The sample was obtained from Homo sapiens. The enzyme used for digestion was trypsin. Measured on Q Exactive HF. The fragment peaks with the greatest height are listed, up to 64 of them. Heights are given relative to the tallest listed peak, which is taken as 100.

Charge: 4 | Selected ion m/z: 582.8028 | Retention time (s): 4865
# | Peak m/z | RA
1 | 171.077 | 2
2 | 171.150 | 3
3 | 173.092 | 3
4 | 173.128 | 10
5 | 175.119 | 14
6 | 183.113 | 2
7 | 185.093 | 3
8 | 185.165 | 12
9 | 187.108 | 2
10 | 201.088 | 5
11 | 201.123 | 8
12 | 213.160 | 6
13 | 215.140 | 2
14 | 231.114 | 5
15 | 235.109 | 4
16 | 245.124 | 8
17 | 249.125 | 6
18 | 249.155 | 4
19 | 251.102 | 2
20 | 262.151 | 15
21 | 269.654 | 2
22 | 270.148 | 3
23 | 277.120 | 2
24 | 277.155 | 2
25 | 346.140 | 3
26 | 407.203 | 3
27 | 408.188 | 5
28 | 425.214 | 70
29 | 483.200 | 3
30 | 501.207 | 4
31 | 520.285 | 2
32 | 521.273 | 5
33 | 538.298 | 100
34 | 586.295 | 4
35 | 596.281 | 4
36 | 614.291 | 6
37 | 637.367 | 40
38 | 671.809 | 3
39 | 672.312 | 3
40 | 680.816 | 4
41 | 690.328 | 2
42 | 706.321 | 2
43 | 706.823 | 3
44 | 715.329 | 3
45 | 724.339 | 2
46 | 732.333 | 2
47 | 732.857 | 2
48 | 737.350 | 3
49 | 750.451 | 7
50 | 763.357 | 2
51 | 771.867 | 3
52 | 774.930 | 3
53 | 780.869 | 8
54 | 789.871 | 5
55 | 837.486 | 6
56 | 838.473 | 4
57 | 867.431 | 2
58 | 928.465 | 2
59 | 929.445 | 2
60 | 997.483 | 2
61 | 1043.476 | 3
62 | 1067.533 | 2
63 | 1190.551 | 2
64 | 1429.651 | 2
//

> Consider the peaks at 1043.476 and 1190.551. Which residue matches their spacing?
The two peaks differ by 147.075; this matches phenylalanine (F), residue mass 147.068.

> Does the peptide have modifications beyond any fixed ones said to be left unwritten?
No, there is none to report.

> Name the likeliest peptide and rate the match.
EFSHLGKEDFTSLSLVLYSR (prob. 0.99)

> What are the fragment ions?
538.298 y4
425.214 y3
637.367 y5
262.151 y2
175.119 y1
185.165 int. LV-CO
173.128 int. SL-CO
245.124 y2-NH3
780.869 b14-H2O++
201.123 int. SL
750.451 y6
614.291 b5
837.486 y7
249.125 a2
213.160 int. LV
408.188 y3-NH3
789.871 b14++
521.273 y4-NH3
501.207 b4
596.281 b5-H2O
235.109 int. FS
680.816 b12-H2O++
586.295 a5
483.200 b4-H2O
346.140 b3-H2O
407.203 y3-H2O
1043.476 b9
737.350 b13-H2O++
520.285 y4-H2O
1190.551 b10
928.465 b8
269.654 y4++
277.155 int. LY
251.102 int. YS
277.120 b2
183.113 int. SL-H2O

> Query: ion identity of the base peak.
m/z 538.298 corresponds to y4, i.e. the last 4 residues (LYSR), charge 1+.

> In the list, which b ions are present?
b2, b4, b5, b8, b9, b10 and b14.

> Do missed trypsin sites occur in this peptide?
Count: 1. Location: after K7.

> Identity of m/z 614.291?
m/z 614.291 is b5: the first 5 residues (EFSHL), charge 1+.